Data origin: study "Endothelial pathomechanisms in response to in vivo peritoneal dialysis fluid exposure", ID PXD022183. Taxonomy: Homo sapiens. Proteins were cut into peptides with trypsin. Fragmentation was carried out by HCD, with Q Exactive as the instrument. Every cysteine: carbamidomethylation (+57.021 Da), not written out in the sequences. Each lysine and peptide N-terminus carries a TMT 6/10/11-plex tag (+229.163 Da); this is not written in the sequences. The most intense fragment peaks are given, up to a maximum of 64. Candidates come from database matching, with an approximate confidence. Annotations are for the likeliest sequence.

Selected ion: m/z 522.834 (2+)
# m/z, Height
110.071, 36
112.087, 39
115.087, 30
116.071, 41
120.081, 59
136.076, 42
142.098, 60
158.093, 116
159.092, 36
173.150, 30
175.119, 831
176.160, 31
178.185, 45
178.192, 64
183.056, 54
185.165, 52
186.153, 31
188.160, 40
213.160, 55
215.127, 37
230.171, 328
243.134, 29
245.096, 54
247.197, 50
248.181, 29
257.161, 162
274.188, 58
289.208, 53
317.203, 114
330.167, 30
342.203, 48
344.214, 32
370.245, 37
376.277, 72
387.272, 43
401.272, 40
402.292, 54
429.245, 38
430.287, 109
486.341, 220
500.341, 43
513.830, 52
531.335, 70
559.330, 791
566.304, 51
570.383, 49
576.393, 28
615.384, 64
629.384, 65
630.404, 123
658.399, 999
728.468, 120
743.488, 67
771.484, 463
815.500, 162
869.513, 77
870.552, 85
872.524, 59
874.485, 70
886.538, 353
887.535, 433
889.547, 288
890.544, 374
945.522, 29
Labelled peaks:
175.119  y1+
274.188  y2+
387.272  y3+
486.341  y4+
615.384  y5+
728.468  y6+
317.203  b1+
430.287  b2+
559.330  b3+
658.399  b4+
771.484  b5+
870.552  b6+
158.093  y1-NH3+
257.161  y2-NH3+
370.245  y3-NH3+
289.208  a1+
402.292  a2+
531.335  a3+
630.404  a4+
743.488  a5+
513.830  parent-H2O++
185.165  internal-VI-CO
213.160  internal-VI
243.134  internal-LE
342.203  internal-LEV
112.087  imm(R-NH3)
230.171  cleaved tag
Best candidate: SLEVIVR (secure)
Modified residues: only the fixed ones; Chemical formula: C44[13C]4H86N11[15N]O13; Share of listed intensity explained: 63%; Backbone bonds with an ion: 6 of 6; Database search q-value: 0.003; Taxon: Homo sapiens; Measured neutral mass: 1043.653 Da; Residues the ladder does not order: none